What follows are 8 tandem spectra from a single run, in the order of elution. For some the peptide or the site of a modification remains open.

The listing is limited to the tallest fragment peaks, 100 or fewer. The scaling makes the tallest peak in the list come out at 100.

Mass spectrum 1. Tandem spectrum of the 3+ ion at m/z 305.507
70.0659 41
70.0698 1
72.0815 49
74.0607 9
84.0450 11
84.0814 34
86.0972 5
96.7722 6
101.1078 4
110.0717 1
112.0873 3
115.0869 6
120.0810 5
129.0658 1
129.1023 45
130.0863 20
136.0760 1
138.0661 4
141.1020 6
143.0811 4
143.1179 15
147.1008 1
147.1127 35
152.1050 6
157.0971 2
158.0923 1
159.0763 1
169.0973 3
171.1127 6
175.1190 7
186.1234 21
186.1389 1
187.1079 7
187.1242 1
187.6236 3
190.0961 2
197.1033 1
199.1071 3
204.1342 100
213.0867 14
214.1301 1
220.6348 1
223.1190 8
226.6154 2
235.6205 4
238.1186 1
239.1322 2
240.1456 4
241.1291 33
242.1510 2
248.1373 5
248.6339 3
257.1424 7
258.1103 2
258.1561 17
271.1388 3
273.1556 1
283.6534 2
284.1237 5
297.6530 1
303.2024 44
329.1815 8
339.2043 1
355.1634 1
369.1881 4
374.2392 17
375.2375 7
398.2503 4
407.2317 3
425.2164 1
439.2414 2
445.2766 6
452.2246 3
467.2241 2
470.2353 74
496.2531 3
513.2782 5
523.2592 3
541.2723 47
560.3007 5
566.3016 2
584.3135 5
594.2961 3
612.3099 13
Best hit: no confident match

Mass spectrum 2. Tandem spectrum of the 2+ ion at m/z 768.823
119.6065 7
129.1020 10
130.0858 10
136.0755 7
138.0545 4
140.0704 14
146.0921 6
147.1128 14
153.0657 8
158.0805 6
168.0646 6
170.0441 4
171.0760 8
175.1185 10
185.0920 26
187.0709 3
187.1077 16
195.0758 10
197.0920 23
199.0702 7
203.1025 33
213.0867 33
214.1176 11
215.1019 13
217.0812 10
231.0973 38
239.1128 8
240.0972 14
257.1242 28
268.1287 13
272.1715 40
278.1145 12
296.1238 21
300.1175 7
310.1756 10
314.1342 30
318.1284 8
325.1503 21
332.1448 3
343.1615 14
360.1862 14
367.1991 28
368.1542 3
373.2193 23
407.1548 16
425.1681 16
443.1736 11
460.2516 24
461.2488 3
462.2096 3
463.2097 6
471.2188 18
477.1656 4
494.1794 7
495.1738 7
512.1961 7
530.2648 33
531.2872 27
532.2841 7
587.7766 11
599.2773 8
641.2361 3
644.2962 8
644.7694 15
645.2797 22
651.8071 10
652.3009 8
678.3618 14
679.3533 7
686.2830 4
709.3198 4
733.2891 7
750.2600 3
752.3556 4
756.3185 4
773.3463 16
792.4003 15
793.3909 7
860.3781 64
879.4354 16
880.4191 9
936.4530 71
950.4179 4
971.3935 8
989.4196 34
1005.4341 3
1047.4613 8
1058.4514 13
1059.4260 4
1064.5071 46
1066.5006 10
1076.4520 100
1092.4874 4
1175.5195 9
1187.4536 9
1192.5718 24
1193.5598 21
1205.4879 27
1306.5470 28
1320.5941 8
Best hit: ETTESESQN[Deamidated]YGYK
Estimated confidence: more likely than not
Could also be: ETTESESQ[Deamidated]NYGYK (less likely)
Localization is not certain.
Explained peaks, taking the likeliest candidate: 1076.4520 is y9, 860.3781 is y7, 231.0973 is b2, 989.4196 is y8, 530.2648 is y4, 213.0867 is b2-H2O, 203.1025 is a2, 314.1342 is b3-H2O, 1306.5470 is y11, 367.1991 is y3, 1205.4879 is y10, 773.3463 is y6, 407.1548 is internal QN[Deamidated]Y, 644.7694 is y11-H2O++, 147.1128 is y1, 1058.4514 is y9-H2O, 443.1736 is b4-H2O, 310.1756 is y2, 130.0858 is y1-NH3, 129.1020 is y1-H2O, 318.1284 is internal TES, 300.1175 is internal TES-H2O, 136.0755 is imm. Y, 756.3185 is y6-NH3, 1059.4260 is y9-NH3, 332.1448 is b3

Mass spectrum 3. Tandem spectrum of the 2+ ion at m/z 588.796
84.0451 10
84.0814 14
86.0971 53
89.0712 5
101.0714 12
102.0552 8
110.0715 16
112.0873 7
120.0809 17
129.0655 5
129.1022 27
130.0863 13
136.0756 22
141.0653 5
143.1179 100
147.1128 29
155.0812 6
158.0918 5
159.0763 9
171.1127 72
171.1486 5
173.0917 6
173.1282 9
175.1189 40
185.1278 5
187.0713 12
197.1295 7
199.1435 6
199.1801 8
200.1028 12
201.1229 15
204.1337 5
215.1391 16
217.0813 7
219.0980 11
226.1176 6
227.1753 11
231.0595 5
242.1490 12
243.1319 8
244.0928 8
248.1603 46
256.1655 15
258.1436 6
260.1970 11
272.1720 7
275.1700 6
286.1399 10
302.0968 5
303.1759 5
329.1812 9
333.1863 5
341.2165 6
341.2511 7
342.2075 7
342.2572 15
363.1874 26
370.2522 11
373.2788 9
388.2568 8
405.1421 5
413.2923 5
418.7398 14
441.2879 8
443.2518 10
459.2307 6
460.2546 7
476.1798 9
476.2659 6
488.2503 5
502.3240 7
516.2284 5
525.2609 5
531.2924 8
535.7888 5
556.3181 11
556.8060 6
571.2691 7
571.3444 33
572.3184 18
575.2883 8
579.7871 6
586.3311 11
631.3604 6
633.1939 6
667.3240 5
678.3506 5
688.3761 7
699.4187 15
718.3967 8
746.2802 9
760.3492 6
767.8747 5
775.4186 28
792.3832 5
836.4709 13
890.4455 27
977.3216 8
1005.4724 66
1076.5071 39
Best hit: VADDGSEELLK at M+1
Estimated confidence: almost certain
Explained peaks: 143.1179 is a2, 171.1127 is b2, 1005.4724 is y9, 86.0971 is imm. L/I, 1076.5071 is y10, 147.1128 is y1, 775.4186 is y7, 890.4455 is y8, 129.1022 is y1-H2O, 84.0814 is imm. K-NH3, 130.0863 is y1-NH3, 260.1970 is y2, 286.1399 is b3, 84.0451 is imm. E-H2O, 373.2788 is y3, 102.0552 is imm. E, 718.3967 is y6, 502.3240 is y4, 631.3604 is y5, 258.1436 is a3, 302.0968 is internal ADD

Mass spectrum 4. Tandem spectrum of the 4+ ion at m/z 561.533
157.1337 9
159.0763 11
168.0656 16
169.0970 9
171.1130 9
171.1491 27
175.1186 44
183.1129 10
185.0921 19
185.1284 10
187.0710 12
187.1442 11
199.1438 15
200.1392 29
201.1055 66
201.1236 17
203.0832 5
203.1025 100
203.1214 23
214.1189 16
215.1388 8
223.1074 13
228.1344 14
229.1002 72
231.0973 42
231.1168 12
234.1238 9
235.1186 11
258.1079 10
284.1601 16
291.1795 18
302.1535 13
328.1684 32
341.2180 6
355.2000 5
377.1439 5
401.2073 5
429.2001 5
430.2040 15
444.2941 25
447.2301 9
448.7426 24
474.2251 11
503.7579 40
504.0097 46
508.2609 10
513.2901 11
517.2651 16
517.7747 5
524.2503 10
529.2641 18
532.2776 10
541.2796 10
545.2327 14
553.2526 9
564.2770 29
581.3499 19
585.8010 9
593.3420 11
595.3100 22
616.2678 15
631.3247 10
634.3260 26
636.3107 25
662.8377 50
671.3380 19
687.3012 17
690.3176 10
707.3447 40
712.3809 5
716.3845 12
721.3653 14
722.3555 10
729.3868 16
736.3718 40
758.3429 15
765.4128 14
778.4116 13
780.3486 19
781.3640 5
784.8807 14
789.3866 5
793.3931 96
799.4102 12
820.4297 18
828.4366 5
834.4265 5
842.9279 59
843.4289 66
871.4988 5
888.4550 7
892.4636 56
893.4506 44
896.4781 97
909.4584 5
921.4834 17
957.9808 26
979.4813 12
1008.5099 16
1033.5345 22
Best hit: TEPMVVNFGPHHPSMHGVLR at M+1
Estimated confidence: almost certain
Explained peaks: 203.1025 is a2, 896.4781 is y8, 793.3931 is y14++, 229.1002 is internal PM, 843.4289 is y15++ isotope, 201.1055 is internal PM-CO, 842.9279 is y15++, 892.4636 is y16++, 662.8377 is y12++, 504.0097 is y18++++ isotope, 175.1186 is y1, 231.0973 is b2, 503.7579 is y18++++, 736.3718 is y13++, 328.1684 is internal PMV, 171.1491 is internal VV-CO, 957.9808 is y17++, 634.3260 is y11++, 444.2941 is y4, 448.7426 is y8++, 203.1214 is internal MV-CO, 1033.5345 is y9, 595.3100 is y16+++, 671.3380 is y18+++, 581.3499 is y5, 185.0921 is internal PS, 291.1795 is y5++, 529.2641 is y14+++, 687.3012 is internal PHHPSM, 214.1189 is internal VN, 199.1438 is internal VV, 784.8807 is y14-NH3++, 231.1168 is internal MV, 235.1186 is internal PH, 508.2609 is y9-H2O++, 541.2796 is internal PMVVN, 585.8010 is y10++, 429.2001 is internal GPHH

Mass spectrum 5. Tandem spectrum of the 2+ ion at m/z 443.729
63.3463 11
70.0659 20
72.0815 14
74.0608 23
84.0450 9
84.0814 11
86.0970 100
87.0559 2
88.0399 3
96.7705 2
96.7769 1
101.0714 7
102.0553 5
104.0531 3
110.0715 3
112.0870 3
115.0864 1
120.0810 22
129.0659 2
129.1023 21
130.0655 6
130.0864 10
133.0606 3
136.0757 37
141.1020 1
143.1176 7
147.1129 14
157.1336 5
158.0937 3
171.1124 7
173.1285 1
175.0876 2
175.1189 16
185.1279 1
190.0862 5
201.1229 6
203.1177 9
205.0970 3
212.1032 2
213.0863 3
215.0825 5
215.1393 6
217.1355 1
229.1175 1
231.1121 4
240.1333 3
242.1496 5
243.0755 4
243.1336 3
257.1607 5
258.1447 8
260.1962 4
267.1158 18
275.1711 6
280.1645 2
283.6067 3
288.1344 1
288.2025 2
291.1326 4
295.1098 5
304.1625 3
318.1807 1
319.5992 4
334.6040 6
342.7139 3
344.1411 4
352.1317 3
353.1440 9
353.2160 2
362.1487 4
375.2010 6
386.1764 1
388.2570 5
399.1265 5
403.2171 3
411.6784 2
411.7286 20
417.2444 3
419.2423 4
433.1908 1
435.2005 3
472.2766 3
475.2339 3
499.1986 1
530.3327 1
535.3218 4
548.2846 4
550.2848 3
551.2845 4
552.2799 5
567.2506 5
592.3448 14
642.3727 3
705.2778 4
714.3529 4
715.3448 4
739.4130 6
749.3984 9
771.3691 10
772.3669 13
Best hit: M[Oxidation]FGFLKQ
Estimated confidence: more likely than not
Explained peaks: 86.0970 is imm. L/I, 120.0810 is imm. F, 411.7286 is precursor-CH4SO++, 267.1158 is a2, 592.3448 is y5, 84.0814 is imm. K-NH3, 84.0450 is imm. Q-NH3, 258.1447 is y2-NH3, 101.0714 is imm. Q, 275.1711 is y2, 739.4130 is y6, 388.2570 is y3, 295.1098 is b2, 257.1607 is y2-H2O, 548.2846 is b5-CH4SO, 535.3218 is y4, 231.1121 is b2-CH4SO, 104.0531 is imm. M, 435.2005 is b4-CH4SO, 352.1317 is b3, 129.0659 is y1-H2O, 288.1344 is b3-CH4SO, 499.1986 is b4, 318.1807 is internal GFL

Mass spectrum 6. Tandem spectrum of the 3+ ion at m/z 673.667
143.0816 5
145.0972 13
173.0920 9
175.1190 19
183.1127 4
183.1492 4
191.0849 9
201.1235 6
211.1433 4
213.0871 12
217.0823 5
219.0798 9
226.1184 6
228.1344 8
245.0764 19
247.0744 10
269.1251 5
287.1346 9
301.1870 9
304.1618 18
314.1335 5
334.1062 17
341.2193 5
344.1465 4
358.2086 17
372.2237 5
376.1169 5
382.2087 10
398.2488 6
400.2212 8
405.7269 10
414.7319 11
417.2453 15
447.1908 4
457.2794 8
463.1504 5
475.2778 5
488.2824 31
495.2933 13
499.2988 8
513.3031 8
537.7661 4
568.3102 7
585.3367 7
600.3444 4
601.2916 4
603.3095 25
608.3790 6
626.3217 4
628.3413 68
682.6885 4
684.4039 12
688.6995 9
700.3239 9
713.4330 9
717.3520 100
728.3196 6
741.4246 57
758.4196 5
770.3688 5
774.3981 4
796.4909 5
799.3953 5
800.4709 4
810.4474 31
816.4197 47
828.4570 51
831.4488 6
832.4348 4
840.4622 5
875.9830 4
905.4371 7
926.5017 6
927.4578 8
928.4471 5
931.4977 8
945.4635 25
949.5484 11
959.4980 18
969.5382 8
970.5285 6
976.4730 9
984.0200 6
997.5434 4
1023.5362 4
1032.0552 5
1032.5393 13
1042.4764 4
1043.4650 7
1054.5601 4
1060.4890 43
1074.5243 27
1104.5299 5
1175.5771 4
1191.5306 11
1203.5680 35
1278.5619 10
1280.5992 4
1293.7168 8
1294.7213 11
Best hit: no confident match

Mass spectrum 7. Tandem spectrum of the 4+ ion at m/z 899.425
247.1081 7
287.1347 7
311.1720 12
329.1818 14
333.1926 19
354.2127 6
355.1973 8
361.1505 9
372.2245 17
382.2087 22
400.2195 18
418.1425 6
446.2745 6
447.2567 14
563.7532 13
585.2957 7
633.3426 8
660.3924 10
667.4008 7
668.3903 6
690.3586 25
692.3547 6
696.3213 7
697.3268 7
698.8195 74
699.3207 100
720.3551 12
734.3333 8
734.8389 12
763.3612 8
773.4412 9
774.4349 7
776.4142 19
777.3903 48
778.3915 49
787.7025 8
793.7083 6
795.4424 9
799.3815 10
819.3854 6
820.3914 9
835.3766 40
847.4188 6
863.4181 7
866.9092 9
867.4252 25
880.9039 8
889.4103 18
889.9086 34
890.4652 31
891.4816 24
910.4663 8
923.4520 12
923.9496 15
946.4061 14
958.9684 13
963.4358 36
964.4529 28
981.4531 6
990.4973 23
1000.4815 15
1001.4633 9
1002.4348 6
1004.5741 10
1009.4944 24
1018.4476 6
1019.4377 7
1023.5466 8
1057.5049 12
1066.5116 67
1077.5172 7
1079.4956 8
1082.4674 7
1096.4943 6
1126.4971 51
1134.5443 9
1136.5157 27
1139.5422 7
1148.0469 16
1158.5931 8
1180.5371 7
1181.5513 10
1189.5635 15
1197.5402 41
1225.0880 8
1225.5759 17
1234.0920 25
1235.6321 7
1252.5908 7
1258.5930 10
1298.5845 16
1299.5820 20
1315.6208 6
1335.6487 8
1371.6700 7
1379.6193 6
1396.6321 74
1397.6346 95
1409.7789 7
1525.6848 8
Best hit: VAGATPHDLGAPNERPFDATNYTAYQDC[Carbamidomethyl]NLWK at M+2
Estimated confidence: highly likely
Explained peaks: 1066.5116 is b21++, 1126.4971 is y8, 1197.5402 is y9, 835.3766 is y6, 963.4358 is y7, 1234.0920 is b24++, 1009.4944 is b20++, 990.4973 is b11, 382.2087 is b5-H2O, 1299.5820 is y10 isotope, 333.1926 is y2, 400.2195 is b5, 372.2245 is a5, 1225.5759 is b24-NH3++, 1298.5845 is y10, 1148.0469 is b22++, 1000.4815 is b20-H2O++, 923.9496 is b18++ isotope, 1189.5635 is b23-H2O++, 946.4061 is y7-NH3, 958.9684 is b19++, 563.7532 is y8++, 1057.5049 is b21-H2O++, 923.4520 is b18++, 720.3551 is y5, 799.3815 is b23+++, 1225.0880 is b24-H2O++, 1139.5422 is b22-NH3++, 287.1347 is internal ATN, 1315.6208 is b25++, 446.2745 is y3

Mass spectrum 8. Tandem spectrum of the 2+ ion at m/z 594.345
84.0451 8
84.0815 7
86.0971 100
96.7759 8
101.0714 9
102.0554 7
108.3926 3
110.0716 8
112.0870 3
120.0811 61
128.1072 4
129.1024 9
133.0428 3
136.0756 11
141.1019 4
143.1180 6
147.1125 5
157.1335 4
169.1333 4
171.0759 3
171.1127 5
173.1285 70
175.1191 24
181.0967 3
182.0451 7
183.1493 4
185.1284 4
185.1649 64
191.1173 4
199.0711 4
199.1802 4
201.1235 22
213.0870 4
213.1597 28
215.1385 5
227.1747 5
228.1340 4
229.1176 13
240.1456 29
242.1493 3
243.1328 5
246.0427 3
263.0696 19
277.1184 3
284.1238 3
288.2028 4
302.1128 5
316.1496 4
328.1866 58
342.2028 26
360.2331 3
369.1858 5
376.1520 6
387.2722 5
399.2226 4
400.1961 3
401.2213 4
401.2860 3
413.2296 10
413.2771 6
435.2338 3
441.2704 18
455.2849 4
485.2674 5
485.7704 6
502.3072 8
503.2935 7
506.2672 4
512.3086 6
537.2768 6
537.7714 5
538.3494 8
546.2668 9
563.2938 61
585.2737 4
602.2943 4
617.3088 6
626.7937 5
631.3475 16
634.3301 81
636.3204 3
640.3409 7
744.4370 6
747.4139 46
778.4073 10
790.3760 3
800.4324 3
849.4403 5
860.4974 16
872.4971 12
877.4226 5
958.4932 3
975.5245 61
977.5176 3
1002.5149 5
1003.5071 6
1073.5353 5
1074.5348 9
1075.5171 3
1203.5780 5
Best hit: VIDLLAPYRQ
Estimated confidence: almost certain
Explained peaks: 86.0971 is imm. L/I, 634.3301 is y5, 185.1649 is a2, 975.5245 is y8, 563.2938 is y4, 328.1866 is b3, 747.4139 is y6, 213.1597 is b2, 342.2028 is internal IDL, 201.1235 is internal ID-CO, 441.2704 is b4, 860.4974 is y7, 229.1176 is internal ID, 136.0756 is imm. Y, 101.0714 is imm. Q, 546.2668 is y4-NH3, 84.0451 is imm. Q-NH3, 413.2771 is a4, 617.3088 is y5-NH3, 227.1747 is internal LL, 157.1335 is internal LA-CO, 455.2849 is internal IDLL, 185.1284 is internal LA, 199.1802 is internal LL-CO, 112.0870 is imm. R-NH3, 958.4932 is y8-NH3

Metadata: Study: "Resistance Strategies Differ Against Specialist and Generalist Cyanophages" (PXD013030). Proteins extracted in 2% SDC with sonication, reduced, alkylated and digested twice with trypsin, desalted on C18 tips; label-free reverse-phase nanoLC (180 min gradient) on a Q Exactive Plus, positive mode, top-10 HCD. Proteolytic enzyme: trypsin. Fragmented by HCD.